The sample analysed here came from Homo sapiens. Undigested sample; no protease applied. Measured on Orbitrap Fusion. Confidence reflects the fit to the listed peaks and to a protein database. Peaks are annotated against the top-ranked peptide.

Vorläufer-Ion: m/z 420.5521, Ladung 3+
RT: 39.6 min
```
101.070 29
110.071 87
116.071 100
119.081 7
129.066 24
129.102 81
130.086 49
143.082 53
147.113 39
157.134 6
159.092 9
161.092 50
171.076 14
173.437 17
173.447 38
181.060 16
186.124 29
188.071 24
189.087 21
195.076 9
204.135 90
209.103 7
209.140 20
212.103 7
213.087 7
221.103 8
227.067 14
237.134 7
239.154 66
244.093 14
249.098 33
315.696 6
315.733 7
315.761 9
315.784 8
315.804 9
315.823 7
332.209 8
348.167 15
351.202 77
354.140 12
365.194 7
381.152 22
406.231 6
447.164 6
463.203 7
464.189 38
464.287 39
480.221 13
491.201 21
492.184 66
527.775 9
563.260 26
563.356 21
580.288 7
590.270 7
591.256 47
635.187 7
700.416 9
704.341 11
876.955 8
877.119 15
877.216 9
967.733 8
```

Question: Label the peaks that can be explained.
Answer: Q immonium 101.07, H immonium 110.07, y1-H2O 129.10, y1-NH3 130.09, y1 147.11, a2 161.09, b2-H2O 171.08, y2-H2O 186.12, b2 189.09, y2 204.14, y3 351.20, internal-QHV 365.19, internal-DQH 381.15, y7-NH3²⁺ 406.23, y4 464.29, internal-DQHV 480.22, y9-NH3²⁺ 527.78, y5 563.36, y6 700.42

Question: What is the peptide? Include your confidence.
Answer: STQDQHVLFGK
Posterior probability: 99%
Lower-ranked matches: nothing close

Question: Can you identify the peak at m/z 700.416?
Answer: Peak m/z 700.416 -> y6: the last 6 residues (HVLFGK), charge 1+.